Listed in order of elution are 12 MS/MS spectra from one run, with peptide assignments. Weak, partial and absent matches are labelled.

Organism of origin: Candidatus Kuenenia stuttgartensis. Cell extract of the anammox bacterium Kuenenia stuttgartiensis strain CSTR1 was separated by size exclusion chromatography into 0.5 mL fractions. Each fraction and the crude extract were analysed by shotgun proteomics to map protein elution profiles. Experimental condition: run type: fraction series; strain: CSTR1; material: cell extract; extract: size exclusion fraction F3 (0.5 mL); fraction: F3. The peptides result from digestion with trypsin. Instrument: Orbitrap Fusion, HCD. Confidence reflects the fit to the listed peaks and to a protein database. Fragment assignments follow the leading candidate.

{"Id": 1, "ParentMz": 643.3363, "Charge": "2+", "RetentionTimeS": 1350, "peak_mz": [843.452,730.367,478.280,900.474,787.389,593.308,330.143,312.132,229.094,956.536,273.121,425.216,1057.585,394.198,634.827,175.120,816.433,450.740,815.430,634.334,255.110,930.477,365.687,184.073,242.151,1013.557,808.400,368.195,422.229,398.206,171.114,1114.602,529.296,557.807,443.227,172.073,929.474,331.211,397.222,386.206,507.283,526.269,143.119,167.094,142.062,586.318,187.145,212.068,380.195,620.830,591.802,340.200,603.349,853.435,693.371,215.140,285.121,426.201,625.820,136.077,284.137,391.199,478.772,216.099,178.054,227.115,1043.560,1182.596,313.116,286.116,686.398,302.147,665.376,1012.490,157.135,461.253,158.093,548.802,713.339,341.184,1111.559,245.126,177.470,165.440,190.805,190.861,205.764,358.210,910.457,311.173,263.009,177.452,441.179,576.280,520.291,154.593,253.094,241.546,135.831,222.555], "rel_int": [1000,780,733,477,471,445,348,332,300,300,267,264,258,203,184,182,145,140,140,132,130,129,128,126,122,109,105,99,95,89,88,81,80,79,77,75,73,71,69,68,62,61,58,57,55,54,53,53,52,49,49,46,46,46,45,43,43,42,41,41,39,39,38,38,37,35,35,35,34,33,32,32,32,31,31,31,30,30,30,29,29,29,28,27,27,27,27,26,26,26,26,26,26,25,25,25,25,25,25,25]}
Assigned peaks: 843.452 -> y7, 730.367 -> y6, 478.280 -> y4, 593.308 -> y5, 330.143 -> b3, 312.132 -> b3-H2O, 229.094 -> b2, 956.536 -> y8, 425.216 -> b4-H2O, 1057.585 -> y9, 634.827 -> precursor-NH3²⁺, 175.120 -> y1, 634.334 -> precursor-H2O²⁺, 365.687 -> y6²⁺, 808.400 -> b7, 422.229 -> y7²⁺, 529.296 -> y9²⁺, 443.227 -> b4, 331.211 -> y3, 586.318 -> y10²⁺, 187.145 -> int TI-CO, 212.068 -> b2-NH3, 693.371 -> b6, 215.140 -> int TI, 426.201 -> b4-NH3, 478.772 -> y8²⁺, 216.099 -> int NT, 313.116 -> b3-NH3, 302.147 -> a3, 665.376 -> a6, 1012.490 -> b9, 461.253 -> y4-NH3, 158.093 -> y1-NH3, 713.339 -> y6-NH3, 1111.559 -> b10, 576.280 -> y5-NH3, 520.291 -> y9-H2O²⁺, 253.094 -> int HD
First choice: (+57.02)-GNTIIHDFGVR (0.75)

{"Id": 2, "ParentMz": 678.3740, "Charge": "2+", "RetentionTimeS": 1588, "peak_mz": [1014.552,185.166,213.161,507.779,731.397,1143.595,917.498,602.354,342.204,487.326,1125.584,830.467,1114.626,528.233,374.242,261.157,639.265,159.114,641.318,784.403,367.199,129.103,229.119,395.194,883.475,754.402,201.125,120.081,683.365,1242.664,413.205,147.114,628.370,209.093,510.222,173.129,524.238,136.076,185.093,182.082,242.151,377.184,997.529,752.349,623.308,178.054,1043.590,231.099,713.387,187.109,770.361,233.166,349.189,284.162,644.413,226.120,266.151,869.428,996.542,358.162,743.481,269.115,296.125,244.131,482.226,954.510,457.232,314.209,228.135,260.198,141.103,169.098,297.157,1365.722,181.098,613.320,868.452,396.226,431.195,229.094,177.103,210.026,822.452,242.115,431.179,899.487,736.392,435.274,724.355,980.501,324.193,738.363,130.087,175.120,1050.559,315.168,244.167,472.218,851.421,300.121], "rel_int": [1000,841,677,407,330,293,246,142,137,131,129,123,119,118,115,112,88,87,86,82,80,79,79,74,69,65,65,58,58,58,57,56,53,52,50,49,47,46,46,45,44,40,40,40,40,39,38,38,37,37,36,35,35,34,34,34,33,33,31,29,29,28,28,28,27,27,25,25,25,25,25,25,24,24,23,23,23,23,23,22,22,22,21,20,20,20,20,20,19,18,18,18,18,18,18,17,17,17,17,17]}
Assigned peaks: 1014.552 -> y9, 185.166 -> a2, 213.161 -> b2, 507.779 -> y9²⁺, 731.397 -> y6, 1143.595 -> y10, 917.498 -> y8, 602.354 -> y5, 342.204 -> b3, 487.326 -> y4, 1125.584 -> y10-H2O, 830.467 -> y7, 528.233 -> int PSVED, 374.242 -> y3, 261.157 -> y2, 159.114 -> int SV-CO, 641.318 -> int PSVEDI, 129.103 -> y1-H2O, 229.119 -> int VE, 754.402 -> b7, 201.125 -> int VE-CO, 1242.664 -> y11, 413.205 -> int VEPS, 147.114 -> y1, 185.093 -> int PS, 997.529 -> y9-NH3, 713.387 -> y6-H2O, 187.109 -> int SV, 284.162 -> int PSV, 266.151 -> int PSV-H2O, 869.428 -> b8, 996.542 -> y9-H2O, 358.162 -> int EDI, 244.131 -> y2-NH3, 457.232 -> int VEDI, 314.209 -> a3, 228.135 -> int LN, 169.098 -> int SV-H2O, 613.320 -> y11-NH3²⁺, 431.179 -> int SVED, 899.487 -> y8-H2O, 736.392 -> b7-H2O, 324.193 -> b3-H2O, 130.087 -> y1-NH3, 851.421 -> b8-H2O
First choice: IVEPSVEDILNK (0.99)

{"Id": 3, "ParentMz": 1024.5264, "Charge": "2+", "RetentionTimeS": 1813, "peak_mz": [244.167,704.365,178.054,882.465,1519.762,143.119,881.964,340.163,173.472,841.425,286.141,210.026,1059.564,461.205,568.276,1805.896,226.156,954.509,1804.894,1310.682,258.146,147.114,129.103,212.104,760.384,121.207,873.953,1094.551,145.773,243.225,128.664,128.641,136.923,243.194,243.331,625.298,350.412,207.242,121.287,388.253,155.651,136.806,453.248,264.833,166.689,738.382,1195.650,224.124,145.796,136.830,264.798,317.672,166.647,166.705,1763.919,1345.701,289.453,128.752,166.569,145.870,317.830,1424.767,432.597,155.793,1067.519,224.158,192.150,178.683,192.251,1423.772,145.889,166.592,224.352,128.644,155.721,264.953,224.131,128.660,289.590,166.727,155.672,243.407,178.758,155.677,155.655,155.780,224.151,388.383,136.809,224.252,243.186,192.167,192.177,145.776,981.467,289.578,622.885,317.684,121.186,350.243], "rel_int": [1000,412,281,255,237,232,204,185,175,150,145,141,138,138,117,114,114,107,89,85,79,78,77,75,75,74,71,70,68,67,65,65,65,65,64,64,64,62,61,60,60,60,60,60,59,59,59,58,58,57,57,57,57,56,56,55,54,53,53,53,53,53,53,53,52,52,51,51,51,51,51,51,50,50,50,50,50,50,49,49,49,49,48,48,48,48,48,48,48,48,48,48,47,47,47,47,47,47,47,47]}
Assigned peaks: 244.167 -> y2, 704.365 -> y6, 882.465 -> y15²⁺+i, 143.119 -> a1, 881.964 -> y15²⁺, 340.163 -> int PNQ, 841.425 -> y7, 286.141 -> b2, 461.205 -> int PTFD, 568.276 -> int PNQLD, 1805.896 -> b15+i, 226.156 -> y2-H2O, 954.509 -> y8, 1804.894 -> b15, 1310.682 -> y11, 258.146 -> a2, 147.114 -> y1, 129.103 -> y1-H2O, 1094.551 -> b9, 625.298 -> b5, 453.248 -> int PNQL, 738.382 -> b6, 1195.650 -> y10, 1424.767 -> y12+i, 1423.772 -> y12, 981.467 -> b8
First choice: (+57.02)-IDPNQLDQLLHPTFDPK (0.65)

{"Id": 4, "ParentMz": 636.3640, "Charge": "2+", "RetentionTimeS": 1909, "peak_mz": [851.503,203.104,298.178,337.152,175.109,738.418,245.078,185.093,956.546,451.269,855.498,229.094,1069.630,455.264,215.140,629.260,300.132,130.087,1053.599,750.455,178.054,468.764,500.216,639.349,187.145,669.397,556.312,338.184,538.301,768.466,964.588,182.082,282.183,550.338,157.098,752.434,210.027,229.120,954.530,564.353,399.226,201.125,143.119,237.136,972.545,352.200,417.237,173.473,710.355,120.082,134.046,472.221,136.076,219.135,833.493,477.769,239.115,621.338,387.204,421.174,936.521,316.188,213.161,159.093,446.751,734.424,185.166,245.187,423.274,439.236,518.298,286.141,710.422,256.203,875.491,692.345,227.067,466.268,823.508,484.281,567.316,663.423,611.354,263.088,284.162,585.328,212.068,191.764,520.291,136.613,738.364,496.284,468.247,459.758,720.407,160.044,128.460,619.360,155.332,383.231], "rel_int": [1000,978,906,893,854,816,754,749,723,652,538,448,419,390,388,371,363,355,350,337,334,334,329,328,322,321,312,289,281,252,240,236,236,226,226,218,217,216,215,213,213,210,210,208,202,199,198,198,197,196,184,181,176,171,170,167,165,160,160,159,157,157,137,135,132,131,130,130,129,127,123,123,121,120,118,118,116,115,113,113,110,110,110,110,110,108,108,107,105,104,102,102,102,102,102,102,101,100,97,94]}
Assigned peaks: 203.104 -> b2, 298.178 -> b3-H2O, 175.109 -> a2, 185.093 -> b2-H2O, 956.546 -> y9, 451.269 -> int VITH, 855.498 -> y8, 1069.630 -> y10, 455.264 -> y4, 1053.599 -> b10, 750.455 -> y7-H2O, 468.764 -> b9-H2O²⁺, 669.397 -> y6, 556.312 -> y5, 338.184 -> int THV, 538.301 -> y5-H2O, 768.466 -> y7, 954.530 -> b9, 399.226 -> b4-H2O, 201.125 -> y2-H2O, 352.200 -> int ITH, 417.237 -> b4, 219.135 -> y2, 477.769 -> b9²⁺, 936.521 -> b9-H2O, 316.188 -> b3, 518.298 -> b10-H2O²⁺, 585.328 -> b6-H2O
First choice: TTLTSVITHVLS (0.99)

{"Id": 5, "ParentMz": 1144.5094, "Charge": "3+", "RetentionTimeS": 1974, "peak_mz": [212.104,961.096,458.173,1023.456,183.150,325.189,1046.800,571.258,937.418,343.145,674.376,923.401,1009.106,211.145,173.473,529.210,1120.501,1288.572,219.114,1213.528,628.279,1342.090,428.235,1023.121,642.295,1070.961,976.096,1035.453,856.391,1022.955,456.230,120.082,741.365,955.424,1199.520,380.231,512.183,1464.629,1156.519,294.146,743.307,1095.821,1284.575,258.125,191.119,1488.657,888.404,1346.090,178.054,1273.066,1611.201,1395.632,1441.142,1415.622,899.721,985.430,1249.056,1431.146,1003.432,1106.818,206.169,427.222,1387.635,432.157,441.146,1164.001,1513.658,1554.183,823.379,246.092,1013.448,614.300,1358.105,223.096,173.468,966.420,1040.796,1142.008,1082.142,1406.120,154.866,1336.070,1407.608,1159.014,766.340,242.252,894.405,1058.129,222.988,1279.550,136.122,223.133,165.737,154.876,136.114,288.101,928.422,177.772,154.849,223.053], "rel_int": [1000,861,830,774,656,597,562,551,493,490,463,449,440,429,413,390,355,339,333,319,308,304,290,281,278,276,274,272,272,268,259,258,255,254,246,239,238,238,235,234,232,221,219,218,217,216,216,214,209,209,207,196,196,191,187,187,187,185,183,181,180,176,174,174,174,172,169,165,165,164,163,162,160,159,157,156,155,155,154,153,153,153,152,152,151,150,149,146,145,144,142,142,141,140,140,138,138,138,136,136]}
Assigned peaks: 458.173 -> int PNMD, 183.150 -> a2, 325.189 -> b3, 571.258 -> b5, 343.145 -> int PNM, 211.145 -> b2, 529.210 -> int PNMDA, 1120.501 -> b10, 1288.572 -> y12, 1213.528 -> y11-H2O, 628.279 -> int PNMDAV, 428.235 -> a4, 642.295 -> b6, 1035.453 -> y20²⁺, 856.391 -> b8, 1022.955 -> b19²⁺, 456.230 -> b4, 120.082 -> imm. F, 741.365 -> b7, 1156.519 -> y22²⁺, 294.146 -> y3, 1488.657 -> y28²⁺, 888.404 -> y8, 1346.090 -> y25²⁺, 1611.201 -> y30²⁺, 1395.632 -> y26²⁺, 1441.142 -> b27²⁺, 985.430 -> y9-H2O, 1431.146 -> y27²⁺, 1003.432 -> y9, 1106.818 -> y31³⁺, 1387.635 -> y13, 432.157 -> int NMDA, 1554.183 -> y29²⁺, 614.300 -> a6, 928.422 -> b17-NH3²⁺
First choice: LPNMDAVDYTLESHGQTGDVGDLDHEAWAFAG (0.99)

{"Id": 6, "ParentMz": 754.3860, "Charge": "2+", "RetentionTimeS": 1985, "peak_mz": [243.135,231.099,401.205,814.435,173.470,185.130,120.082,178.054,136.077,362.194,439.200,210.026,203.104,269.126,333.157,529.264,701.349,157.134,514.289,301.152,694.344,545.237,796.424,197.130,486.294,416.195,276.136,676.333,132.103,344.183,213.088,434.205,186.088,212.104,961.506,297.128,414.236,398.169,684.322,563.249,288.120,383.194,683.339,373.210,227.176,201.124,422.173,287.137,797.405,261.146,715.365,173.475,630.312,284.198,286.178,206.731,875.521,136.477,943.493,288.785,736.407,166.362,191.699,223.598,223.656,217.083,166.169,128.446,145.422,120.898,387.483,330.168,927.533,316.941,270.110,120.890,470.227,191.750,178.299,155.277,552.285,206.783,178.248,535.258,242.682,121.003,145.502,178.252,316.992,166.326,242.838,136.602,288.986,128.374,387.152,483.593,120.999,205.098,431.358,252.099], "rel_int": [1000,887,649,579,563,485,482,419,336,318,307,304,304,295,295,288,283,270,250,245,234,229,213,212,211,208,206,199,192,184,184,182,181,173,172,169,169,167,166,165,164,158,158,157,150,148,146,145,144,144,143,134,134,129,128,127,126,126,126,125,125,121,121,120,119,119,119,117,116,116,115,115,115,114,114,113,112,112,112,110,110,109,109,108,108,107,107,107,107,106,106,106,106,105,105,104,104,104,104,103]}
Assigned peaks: 243.135 -> y2-H2O, 401.205 -> b4, 814.435 -> b8, 185.130 -> b2, 120.082 -> imm. F, 362.194 -> y3, 269.126 -> int GQT-H2O, 333.157 -> int FGQ, 529.264 -> y5-H2O, 157.134 -> a2, 514.289 -> b5, 301.152 -> int SNV, 694.344 -> y6, 796.424 -> b8-H2O, 486.294 -> a5, 676.333 -> y6-H2O, 132.103 -> y1, 344.183 -> y3-H2O, 434.205 -> int FGQT, 961.506 -> b9, 414.236 -> int ISNV, 288.120 -> int ATD, 383.194 -> b4-H2O, 373.210 -> a4, 287.137 -> int GQT, 797.405 -> b8-NH3, 261.146 -> y2, 715.365 -> b7, 286.178 -> b3, 943.493 -> b9-H2O, 330.168 -> int TDI, 270.110 -> int ATD-H2O
First choice: IATDISNVFGQTEL (0.99)

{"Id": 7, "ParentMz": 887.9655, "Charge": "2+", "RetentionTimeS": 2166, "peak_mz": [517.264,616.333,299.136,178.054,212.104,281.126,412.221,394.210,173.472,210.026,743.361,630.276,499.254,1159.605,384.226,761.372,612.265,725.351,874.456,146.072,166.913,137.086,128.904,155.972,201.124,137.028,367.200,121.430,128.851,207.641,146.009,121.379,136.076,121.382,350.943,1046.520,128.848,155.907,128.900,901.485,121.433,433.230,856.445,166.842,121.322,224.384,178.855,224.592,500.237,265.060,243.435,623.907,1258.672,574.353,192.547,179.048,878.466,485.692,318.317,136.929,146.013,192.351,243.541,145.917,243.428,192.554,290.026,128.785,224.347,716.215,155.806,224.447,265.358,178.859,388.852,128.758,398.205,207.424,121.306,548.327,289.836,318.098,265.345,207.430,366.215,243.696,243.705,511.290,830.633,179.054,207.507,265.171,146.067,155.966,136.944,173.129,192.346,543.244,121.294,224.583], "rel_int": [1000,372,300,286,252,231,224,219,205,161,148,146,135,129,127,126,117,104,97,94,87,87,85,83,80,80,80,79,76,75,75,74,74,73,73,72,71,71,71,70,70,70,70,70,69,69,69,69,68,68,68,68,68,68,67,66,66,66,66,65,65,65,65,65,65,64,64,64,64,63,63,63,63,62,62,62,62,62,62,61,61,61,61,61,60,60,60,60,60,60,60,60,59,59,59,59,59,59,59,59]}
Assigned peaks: 517.264 -> y5, 616.333 -> y6, 299.136 -> int PNS, 281.126 -> int PNS-H2O, 412.221 -> int PNSL, 743.361 -> b8-H2O, 630.276 -> b7-H2O, 499.254 -> y5-H2O, 1159.605 -> b11, 761.372 -> b8, 874.456 -> b9, 201.124 -> b2, 901.485 -> y8, 856.445 -> b9-H2O, 500.237 -> y5-NH3, 1258.672 -> b12, 398.205 -> int VPNS, 173.129 -> a2, 543.244 -> b6-H2O
First choice: ISSTDGSLIWVVPNSLS (0.90)

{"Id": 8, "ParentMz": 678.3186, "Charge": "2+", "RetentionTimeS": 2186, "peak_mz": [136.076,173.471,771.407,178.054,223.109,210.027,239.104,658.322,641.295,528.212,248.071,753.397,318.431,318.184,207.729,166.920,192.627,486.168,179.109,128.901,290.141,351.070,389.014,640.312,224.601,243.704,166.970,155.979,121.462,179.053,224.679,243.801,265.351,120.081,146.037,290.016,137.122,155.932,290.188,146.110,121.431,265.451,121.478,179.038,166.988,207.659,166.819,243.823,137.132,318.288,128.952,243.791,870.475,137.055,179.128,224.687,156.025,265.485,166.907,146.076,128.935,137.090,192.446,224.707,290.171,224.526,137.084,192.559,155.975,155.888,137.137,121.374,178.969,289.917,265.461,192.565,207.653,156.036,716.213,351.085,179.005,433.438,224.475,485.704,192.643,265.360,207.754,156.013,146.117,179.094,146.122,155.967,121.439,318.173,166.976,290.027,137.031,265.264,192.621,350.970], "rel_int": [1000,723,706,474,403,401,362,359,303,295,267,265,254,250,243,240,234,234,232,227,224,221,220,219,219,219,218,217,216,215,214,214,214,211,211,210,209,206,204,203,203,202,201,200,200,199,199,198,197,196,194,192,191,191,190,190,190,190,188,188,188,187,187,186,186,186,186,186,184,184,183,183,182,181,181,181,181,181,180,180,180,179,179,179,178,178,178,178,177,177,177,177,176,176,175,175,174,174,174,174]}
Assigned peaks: 136.076 -> imm. Y, 771.407 -> b7, 239.104 -> y2, 658.322 -> b6, 641.295 -> b6-NH3, 528.212 -> b5-NH3, 753.397 -> b7-H2O, 486.168 -> y4, 640.312 -> b6-H2O, 120.081 -> imm. F, 870.475 -> b8
First choice: QGPFDLLVC(+57.02)SYG (0.65)

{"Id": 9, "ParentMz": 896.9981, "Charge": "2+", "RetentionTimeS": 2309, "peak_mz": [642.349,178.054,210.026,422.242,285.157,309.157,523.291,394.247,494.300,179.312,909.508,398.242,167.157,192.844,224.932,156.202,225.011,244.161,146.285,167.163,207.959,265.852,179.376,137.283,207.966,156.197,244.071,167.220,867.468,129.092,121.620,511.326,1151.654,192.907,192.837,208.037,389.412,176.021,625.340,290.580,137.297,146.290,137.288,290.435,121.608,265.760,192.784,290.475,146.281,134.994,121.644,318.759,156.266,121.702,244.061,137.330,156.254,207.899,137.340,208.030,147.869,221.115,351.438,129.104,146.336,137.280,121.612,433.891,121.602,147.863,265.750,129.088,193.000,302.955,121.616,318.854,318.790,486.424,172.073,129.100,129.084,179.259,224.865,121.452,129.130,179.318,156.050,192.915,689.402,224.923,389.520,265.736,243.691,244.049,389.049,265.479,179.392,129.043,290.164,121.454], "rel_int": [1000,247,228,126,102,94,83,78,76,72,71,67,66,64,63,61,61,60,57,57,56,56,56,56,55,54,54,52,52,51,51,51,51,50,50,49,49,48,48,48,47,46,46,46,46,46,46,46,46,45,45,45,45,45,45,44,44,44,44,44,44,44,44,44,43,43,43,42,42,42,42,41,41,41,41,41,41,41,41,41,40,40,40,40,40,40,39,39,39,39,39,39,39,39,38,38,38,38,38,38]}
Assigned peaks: 642.349 -> y6, 422.242 -> int PPNI, 285.157 -> b3, 309.157 -> int PPN, 523.291 -> int PPNIT, 494.300 -> b5-NH3, 909.508 -> y9, 398.242 -> b4, 867.468 -> b8-NH3, 511.326 -> b5, 1151.654 -> b11, 625.340 -> b6-NH3, 221.115 -> y2, 172.073 -> b2
First choice: GNLLLMLEPAVPPNITT (0.50)

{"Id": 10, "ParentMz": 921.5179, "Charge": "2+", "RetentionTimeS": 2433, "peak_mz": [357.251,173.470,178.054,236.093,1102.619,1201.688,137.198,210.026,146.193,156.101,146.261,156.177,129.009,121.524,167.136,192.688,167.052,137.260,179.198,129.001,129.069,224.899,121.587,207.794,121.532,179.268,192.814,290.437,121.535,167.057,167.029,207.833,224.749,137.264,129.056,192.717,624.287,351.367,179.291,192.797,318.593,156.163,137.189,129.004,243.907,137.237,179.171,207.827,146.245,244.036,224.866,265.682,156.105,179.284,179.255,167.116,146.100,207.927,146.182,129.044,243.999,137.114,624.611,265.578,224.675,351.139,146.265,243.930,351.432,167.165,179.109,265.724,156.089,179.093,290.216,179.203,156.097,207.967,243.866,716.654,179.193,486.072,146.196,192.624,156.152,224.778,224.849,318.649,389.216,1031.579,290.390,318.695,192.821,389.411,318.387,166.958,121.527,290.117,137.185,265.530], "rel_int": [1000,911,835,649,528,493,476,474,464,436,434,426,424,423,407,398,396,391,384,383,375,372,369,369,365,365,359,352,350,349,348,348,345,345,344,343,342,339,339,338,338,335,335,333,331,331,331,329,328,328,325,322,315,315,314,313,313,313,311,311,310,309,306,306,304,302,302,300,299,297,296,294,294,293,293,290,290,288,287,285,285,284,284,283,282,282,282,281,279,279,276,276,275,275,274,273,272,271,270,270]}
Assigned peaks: 357.251 -> y3, 1102.619 -> y10, 1201.688 -> y11, 1031.579 -> y9
First choice: GILDEIVALDAFEVPIK (0.50)

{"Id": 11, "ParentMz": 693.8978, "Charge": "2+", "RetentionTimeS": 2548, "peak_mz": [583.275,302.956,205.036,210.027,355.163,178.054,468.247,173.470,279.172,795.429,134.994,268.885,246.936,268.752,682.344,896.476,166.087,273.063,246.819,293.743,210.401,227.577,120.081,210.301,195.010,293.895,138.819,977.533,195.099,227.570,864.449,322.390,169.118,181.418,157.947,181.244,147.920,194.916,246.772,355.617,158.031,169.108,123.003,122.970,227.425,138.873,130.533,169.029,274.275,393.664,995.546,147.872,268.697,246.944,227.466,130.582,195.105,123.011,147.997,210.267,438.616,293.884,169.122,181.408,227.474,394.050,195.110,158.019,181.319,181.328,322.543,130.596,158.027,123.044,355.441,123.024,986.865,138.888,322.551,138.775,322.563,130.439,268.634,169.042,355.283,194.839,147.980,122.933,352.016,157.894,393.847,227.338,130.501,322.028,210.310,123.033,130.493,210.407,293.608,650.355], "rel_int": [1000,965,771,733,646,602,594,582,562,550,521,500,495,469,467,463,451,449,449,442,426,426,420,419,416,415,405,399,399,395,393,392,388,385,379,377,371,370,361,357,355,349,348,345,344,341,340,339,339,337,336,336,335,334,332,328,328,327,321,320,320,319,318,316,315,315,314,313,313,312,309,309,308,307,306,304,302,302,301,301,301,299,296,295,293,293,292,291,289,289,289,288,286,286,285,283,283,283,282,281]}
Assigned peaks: 279.172 -> y2, 896.476 -> b8, 166.087 -> y1, 120.081 -> imm. F, 977.533 -> b9-H2O, 995.546 -> b9, 650.355 -> b6-H2O
First choice: ISIPQEIDVLLF (0.60)

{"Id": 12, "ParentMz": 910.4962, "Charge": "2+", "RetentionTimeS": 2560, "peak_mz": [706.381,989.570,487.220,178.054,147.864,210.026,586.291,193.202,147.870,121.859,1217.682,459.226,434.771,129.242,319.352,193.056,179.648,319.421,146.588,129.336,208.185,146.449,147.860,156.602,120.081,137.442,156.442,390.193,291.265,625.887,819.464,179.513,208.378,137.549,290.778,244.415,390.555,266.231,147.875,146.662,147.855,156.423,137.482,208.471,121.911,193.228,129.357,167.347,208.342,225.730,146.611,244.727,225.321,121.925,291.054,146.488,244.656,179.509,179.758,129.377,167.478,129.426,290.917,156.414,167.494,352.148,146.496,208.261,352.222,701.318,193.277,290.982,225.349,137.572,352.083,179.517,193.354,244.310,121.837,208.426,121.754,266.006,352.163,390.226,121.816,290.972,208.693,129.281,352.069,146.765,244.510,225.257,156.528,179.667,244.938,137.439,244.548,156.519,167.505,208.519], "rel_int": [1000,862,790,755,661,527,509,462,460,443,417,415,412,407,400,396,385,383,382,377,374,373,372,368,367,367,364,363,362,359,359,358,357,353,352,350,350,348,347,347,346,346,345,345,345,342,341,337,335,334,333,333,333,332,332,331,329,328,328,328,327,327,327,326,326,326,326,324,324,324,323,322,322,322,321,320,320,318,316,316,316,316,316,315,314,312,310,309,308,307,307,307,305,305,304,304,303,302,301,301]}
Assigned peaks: 706.381 -> y6, 989.570 -> y9, 487.220 -> b4-NH3, 586.291 -> b5-NH3, 1217.682 -> y11, 120.081 -> imm. F, 819.464 -> y7, 701.318 -> b6-NH3
First choice: QLDFVDIGLLPAIDYK (0.55)